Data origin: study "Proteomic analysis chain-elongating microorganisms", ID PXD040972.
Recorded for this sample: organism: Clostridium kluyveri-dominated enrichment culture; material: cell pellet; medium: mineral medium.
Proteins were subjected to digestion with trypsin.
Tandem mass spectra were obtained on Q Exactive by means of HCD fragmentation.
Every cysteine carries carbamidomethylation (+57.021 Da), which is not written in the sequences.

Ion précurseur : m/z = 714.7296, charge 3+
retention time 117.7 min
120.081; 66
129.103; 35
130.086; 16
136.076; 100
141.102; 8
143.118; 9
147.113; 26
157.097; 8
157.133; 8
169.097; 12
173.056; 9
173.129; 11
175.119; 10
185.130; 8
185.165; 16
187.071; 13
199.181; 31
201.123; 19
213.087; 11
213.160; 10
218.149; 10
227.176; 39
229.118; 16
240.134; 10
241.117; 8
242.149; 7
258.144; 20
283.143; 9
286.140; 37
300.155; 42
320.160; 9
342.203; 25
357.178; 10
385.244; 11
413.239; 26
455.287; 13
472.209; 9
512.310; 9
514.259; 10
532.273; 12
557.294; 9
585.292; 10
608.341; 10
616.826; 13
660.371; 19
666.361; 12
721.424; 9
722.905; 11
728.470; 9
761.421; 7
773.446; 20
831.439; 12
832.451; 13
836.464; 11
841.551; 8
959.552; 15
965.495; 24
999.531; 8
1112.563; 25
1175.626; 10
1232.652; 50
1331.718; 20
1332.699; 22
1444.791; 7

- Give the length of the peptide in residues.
  Residue count: 21.

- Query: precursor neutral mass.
  2141.167 Da, the result of (m/z minus 1.00728) times 3.

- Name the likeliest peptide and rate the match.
  DGIADIILVGSESVIKENAAK - almost certain

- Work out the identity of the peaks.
  129.103 y1-H2O, 130.086 y1-NH3, 147.113 y1, 173.056 b2, 201.123 y2-NH3, 218.149 y2, 242.149 internal-GIA, 258.144 a3, 286.140 b3, 300.155 internal-IAD, 342.203 internal-DII, 357.178 b4, 413.239 internal-IADI, 455.287 internal-DIIL, 472.209 b5, 514.259 y5-H2O, 532.273 y5, 557.294 a6, 585.292 b6, 616.826 y12++, 660.371 y6, 666.361 y13++, 722.905 y14++, 773.446 y7, 959.552 y9, 1175.626 y11, 1232.652 y12, 1331.718 y13, 1444.791 y14

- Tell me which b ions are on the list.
  b2, b3, b4, b5 and b6.

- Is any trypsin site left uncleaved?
  1, namely after K16.